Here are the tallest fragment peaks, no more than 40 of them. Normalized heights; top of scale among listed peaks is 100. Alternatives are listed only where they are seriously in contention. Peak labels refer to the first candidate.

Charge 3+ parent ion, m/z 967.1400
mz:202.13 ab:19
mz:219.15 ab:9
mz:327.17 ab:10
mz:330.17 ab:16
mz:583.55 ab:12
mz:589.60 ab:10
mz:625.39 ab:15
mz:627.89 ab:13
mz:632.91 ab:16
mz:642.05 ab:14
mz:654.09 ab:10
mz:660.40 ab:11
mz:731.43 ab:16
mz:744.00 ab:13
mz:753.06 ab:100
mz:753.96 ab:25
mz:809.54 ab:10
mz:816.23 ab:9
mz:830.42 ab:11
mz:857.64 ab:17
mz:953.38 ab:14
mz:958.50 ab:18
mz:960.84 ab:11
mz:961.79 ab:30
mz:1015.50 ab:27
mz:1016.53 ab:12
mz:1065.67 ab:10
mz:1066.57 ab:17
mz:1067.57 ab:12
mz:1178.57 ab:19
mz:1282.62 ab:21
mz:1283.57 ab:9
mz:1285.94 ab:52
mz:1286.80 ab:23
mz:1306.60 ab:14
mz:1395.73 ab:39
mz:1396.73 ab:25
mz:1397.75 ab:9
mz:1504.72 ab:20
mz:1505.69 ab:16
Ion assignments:
660.40,y(6)
731.43,y(7)
830.42,y(8)
958.50,y(9)
1015.50,y(10)
1178.57,y(11)
625.39,y(12) 2+
1306.60,y(13)
654.09,y(13) 2+
1504.72,y(15)
753.06,y(15) 2+
809.54,y(16) 2+
953.38,y(19) 2+
1285.94,y(26) 2+
857.64,y(26) 3+
202.13,b(2)
330.17,b(3)
1282.62,b(13)
642.05,b(13) 2+
1395.73,b(14)
1016.53,y(10) isotope
1283.57,b(13) isotope
1396.73,b(14) isotope
1505.69,y(15) isotope
Match: SNQPSSAVHSSTVIPTGAYGQVAHSMASK (0.90)
Modified residues: none
Chemical formula: C122H195N37O43S
Monoisotopic mass: 2898.3930 Da
Precursor mass error: +1.8 ppm
Intensity explained: 70%
Bond coverage: 13 of 28
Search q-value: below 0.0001
Measured neutral mass: 2898.398 Da

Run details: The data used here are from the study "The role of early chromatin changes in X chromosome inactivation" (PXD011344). This one is from Mus musculus. Sample conditions: strain: TX1072 female embryonic stem cell line or derived clone; material: embryonic stem cell nuclear extract; extract: anti-FLAG immunoprecipitation, on-bead digest. Peptides were generated by digestion with trypsin. The peptide ions were fragmented by HCD; the mass spectrometer was Orbitrap Fusion. Expect fragment mass errors of up to 0.5 m/z.